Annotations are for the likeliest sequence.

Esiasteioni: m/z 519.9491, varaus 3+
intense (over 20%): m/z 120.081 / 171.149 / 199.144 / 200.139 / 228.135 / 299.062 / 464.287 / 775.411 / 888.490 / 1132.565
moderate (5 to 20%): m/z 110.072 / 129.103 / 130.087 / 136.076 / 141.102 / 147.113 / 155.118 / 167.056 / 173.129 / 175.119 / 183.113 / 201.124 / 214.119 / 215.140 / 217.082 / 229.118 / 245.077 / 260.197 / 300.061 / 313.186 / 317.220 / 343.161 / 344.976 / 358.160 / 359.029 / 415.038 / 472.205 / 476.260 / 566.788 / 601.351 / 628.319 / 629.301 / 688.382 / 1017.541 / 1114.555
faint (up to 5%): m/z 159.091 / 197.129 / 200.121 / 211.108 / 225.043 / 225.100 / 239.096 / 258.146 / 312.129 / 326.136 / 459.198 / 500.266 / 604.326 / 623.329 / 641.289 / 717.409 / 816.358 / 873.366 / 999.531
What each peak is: 110.072 immonium H, 120.081 immonium F, 129.103 y1-H2O, 130.087 y1-NH3, 147.113 y1, 171.149 a2, 173.129 internal LS-CO, 183.113 internal LS-H2O, 199.144 b2, 200.139 internal NI-CO, 201.124 internal LS, 214.119 internal VN, 217.082 internal DE-CO, 225.100 internal SH, 228.135 internal NI, 229.118 internal ID, 245.077 internal DE, 260.197 y2, 312.129 internal SSH, 313.186 b3, 317.220 y3, 343.161 internal NID, 358.160 internal IDE, 459.198 internal SSHF, 464.287 y4, 472.205 internal NIDE, 500.266 y9-H2O++, 566.788 y10++, 601.351 y5, 623.329 y11++, 688.382 y6, 775.411 y7, 888.490 y8, 999.531 y9-H2O, 1017.541 y9, 1114.555 y10-H2O, 1132.565 y10
Match: VVNIDELSSHFGLK (confidence 0.99)
Elemental formula: C70H112N18O22
Theoretical neutral mass: 1556.8199 Da
Mass error: +3.6 ppm
Intensity explained: 74%
Backbone bonds with an ion: 12 of 13
Residues the ladder does not order: none

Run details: Enzymatic digestion was performed using trypsin. Precursor fragmentation: HCD.